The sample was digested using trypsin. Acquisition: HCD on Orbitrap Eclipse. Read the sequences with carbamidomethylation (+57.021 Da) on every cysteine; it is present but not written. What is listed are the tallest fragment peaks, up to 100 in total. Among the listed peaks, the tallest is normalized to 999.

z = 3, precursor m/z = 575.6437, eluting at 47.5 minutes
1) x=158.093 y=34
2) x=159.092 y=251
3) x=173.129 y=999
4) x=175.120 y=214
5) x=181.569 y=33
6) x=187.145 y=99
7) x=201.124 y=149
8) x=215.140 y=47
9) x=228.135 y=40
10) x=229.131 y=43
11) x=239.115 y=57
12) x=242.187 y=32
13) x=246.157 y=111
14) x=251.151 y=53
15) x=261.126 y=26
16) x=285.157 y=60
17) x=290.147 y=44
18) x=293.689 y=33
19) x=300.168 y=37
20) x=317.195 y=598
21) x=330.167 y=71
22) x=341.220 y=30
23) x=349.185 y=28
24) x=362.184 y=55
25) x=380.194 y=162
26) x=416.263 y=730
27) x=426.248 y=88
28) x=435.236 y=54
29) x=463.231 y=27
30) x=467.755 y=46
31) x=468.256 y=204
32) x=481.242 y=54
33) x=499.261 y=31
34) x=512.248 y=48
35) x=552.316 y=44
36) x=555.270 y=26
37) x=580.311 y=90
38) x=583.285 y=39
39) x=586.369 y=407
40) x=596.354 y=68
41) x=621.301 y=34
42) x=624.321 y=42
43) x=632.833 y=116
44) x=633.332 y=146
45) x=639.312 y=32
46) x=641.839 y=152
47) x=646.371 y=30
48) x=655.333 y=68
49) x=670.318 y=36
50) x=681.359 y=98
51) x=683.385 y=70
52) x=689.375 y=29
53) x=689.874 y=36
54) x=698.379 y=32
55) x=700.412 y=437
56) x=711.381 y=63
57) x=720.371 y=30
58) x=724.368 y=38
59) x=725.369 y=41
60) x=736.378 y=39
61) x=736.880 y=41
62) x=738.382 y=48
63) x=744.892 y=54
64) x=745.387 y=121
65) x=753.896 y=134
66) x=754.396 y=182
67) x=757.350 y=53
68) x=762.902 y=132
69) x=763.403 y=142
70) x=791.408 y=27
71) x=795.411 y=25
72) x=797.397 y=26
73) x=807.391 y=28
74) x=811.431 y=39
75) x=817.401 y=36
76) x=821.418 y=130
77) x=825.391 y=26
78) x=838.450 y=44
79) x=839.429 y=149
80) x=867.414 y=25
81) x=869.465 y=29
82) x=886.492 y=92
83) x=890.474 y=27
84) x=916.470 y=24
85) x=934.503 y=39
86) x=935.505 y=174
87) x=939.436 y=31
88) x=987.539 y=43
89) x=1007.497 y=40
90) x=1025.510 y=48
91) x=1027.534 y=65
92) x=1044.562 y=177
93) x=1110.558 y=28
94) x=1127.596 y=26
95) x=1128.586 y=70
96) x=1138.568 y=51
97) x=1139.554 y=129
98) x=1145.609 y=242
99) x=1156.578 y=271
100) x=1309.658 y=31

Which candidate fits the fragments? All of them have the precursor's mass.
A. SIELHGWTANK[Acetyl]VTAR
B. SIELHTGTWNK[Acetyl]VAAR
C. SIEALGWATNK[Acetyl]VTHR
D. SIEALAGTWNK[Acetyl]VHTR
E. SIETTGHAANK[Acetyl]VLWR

Option: B; peptide: SIELHTGTWNK[Acetyl]VAAR. b and y ions matched in the spectrum: 10 for A, 24 for B, 5 for C, 6 for D and 5 for E.

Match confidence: 0.99
Fragment ions:
158.09,y(1)-NH3
159.09,imm. W
173.13,a(2)
175.12,y(1)
201.12,b(2)
229.13,y(2)-NH3
239.12,int HT
246.16,y(2)
251.15,int LH
285.16,int NK[Acetyl]
293.69,y(5)(2+)
300.17,y(3)-NH3
317.20,y(3)
330.17,b(3)
341.22,int K[Acetyl]VA
362.18,int ELH-H2O
380.19,int ELH
416.26,y(4)
435.24,y(7)-NH3(2+)
481.24,int ELHT
552.32,a(5)
580.31,b(5)
586.37,y(5)
632.83,y(11)-H2O(2+)
633.33,y(11)-NH3(2+)
641.84,y(11)(2+)
655.33,b(11)(2+)
681.36,b(6)
683.39,y(6)-NH3
689.38,y(12)-H2O(2+)
689.87,y(12)-NH3(2+)
698.38,y(12)(2+)
700.41,y(6)
720.37,b(7)-H2O
738.38,b(7)
753.90,y(13)-H2O(2+)
754.40,y(13)-NH3(2+)
762.90,y(13)(2+)
763.40,y(13)(2+) M+1
811.43,a(8)
821.42,b(8)-H2O
839.43,b(8)
869.47,y(7)-NH3
886.49,y(7)
987.54,y(8)
1007.50,b(9)-H2O
1025.51,b(9)
1027.53,y(9)-NH3
1044.56,y(9)
1127.60,y(10)-H2O
1128.59,y(10)-NH3
1139.55,b(10)
1145.61,y(10)
1309.66,b(11)